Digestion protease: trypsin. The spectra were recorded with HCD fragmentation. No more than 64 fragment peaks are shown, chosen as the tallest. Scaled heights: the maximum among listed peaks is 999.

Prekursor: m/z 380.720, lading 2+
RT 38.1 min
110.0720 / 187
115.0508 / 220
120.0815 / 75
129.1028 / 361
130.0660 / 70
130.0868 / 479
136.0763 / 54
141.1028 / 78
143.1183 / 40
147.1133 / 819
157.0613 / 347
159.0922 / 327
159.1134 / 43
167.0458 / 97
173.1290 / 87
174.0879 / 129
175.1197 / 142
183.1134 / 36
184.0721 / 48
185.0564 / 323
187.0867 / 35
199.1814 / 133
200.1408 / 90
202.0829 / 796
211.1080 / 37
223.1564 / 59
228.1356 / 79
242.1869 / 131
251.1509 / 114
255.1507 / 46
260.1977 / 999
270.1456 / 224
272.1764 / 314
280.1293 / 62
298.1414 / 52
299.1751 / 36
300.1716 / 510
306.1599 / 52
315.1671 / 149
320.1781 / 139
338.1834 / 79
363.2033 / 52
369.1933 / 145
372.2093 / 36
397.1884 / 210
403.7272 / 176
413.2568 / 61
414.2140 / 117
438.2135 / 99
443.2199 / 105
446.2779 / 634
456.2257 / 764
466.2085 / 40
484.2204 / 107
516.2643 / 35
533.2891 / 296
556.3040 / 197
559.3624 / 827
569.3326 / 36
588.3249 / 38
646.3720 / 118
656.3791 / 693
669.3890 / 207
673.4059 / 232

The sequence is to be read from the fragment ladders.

From precursor m/z 380.720 and charge 2+, the neutral mass comes to 759.425 Da.

Take water plus a proton (19.018) as the start and read the y series from the C-terminus:
y1 147.1133: +128.0955 = K
y2 260.1977: +113.0844 = L/I
y3 446.2779: +186.0802 = W
y4 559.3624: +113.0845 = L/I
y5 673.4059: +114.0435 = N
What is left from the last y ion to MH+: 87.03 = S

The b ladder begins at 1.007 (a proton) and is read from the N-terminus:
b2 202.0829: +201.0756 = maybe N + S; order not shown
b3 315.1671: +113.0842 = L/I
Mass difference, last b ion to MH+ minus H2O: 427.26 = an open gap

Match: SNLWLK, calculated mass 759.428 Da. Telling L from I takes more than these masses.

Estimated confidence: 90%
Fragment annotation: 147.1133 y1 | 260.1977 y2 | 446.2779 y3 | 559.3624 y4 | 673.4059 y5 | 202.0829 b2 | 315.1671 b3 | 129.1028 y1-H2O | 130.0868 y1-NH3 | 242.1869 y2-H2O | 656.3791 y5-NH3 | 184.0721 b2-H2O | 185.0564 b2-NH3 | 298.1414 b3-NH3 | 484.2204 b4-NH3 | 174.0879 a2 | 372.2093 parent-NH3^2+ | 200.1408 int NL-CO | 228.1356 int NL | 272.1764 int LW-CO | 300.1716 int LW | 413.2568 int LWL | 414.2140 int NLW | 159.0922 imm(W)